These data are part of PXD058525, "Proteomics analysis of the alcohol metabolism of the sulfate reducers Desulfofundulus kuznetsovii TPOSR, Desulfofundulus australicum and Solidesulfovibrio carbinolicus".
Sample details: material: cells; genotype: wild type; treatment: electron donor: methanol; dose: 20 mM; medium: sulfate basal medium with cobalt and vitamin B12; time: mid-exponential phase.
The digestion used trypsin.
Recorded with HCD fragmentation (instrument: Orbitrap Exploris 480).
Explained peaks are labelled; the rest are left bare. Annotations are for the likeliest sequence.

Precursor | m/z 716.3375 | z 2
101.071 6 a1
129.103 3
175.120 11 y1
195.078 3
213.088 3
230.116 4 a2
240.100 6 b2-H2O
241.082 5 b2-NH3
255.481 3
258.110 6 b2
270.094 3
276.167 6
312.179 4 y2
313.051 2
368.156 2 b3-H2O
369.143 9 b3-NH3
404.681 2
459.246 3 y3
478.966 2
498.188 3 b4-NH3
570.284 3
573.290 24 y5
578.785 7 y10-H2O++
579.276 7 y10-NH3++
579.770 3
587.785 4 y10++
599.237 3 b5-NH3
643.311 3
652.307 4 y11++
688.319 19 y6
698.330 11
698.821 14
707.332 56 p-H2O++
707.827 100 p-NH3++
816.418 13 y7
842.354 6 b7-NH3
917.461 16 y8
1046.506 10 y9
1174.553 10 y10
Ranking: {"QEQETKDGGFHR": "99%"}
Elemental formula: C59H90N20O22; Intensity explained: 85%; Backbone bonds with an ion: 10 of 11; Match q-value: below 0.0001; Protein: Hsp20/alpha crystallin family protein (C3Y92_06030, A0A4V0YQM5); Location: 124-135; Measured neutral mass: 1430.660 Da